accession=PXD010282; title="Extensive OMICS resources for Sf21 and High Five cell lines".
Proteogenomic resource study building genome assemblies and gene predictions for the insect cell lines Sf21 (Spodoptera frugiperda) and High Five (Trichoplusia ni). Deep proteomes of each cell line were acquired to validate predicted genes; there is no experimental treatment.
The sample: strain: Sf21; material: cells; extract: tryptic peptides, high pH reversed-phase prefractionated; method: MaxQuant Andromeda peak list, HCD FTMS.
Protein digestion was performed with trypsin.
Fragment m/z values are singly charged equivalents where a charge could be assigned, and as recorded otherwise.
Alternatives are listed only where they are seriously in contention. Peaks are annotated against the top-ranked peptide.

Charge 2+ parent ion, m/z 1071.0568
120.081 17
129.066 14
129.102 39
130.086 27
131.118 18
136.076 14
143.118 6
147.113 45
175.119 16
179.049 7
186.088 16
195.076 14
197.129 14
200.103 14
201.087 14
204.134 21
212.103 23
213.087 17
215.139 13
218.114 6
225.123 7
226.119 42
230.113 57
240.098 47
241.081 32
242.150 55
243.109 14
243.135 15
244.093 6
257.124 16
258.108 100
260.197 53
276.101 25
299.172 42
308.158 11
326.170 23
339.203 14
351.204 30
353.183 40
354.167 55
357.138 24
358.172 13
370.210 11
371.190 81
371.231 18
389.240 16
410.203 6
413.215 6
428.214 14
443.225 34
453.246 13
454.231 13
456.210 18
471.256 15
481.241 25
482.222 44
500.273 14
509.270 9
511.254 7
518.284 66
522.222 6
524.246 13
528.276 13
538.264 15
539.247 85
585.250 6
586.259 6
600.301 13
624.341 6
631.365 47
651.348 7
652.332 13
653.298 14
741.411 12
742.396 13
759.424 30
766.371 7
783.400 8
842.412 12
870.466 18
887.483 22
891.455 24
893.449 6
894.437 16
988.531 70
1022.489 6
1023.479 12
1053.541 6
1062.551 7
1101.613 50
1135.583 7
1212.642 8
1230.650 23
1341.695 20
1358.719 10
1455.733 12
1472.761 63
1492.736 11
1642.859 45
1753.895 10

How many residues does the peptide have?
Length: 18 residues.

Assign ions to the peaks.
147.113: y(1)+, 260.197: y(2)+, 389.240: y(3)+, 518.284: y(4)+, 631.365: y(5)+, 759.424: y(6)+, 887.483: y(7)+, 988.531: y(8)+, 1101.613: y(9)+, 1230.650: y(10)+, 1358.719: y(11)+, 1472.761: y(12)+, 1642.859: y(14)+, 258.108: b(2)+, 371.190: b(3)+, 783.400: b(7)+, 129.102: y(1)-H2O+, 130.086: y(1)-NH3+, 371.231: y(3)-H2O+, 500.273: y(4)-H2O+, 741.411: y(6)-H2O+, 742.396: y(6)-NH3+, 870.466: y(7)-NH3+, 1212.642: y(10)-H2O+, 1341.695: y(11)-NH3+, 1455.733: y(12)-NH3+, 1753.895: y(15)-NH3+, 240.098: b(2)-H2O+, 241.081: b(2)-NH3+, 353.183: b(3)-H2O+, 354.167: b(3)-NH3+, 481.241: b(4)-H2O+, 482.222: b(4)-NH3+, 538.264: b(5)-H2O+, 539.247: b(5)-NH3+, 651.348: b(6)-H2O+, 652.332: b(6)-NH3+, 766.371: b(7)-NH3+, 893.449: b(8)-H2O+, 894.437: b(8)-NH3+, 1022.489: b(9)-H2O+, 1023.479: b(9)-NH3+, 1135.583: b(10)-H2O+, 1492.736: b(13)-H2O+, 230.113: a(2)+, 1062.551: precursor-NH3++, 186.088: internal QG, 197.129: internal LT-H2O, 215.139: internal LT, 225.123: internal EL-H2O, 242.150: internal LQ, 243.109: internal NQ, 243.135: internal EL, 257.124: internal QQ, 299.172: internal LQG, 358.172: internal TQQ, 370.210: internal QQI, 413.215: internal QGLN, 428.214: internal ELQG, 471.256: internal LTQQ

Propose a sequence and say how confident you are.
QELQGLNQELTQQIEELK
Match confidence: very strong, 99%
Other possibilities: none close

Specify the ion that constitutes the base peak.
The peak at m/z 258.108 comes from b(2)+, that is, the first 2 residues (QE), charge 1+.

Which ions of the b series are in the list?
b2, b3 and b7.

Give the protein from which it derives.
Protein lava lamp-like (LOC118263635, A0A9R0CWJ0, Spodoptera frugiperda), residues 884 to 901.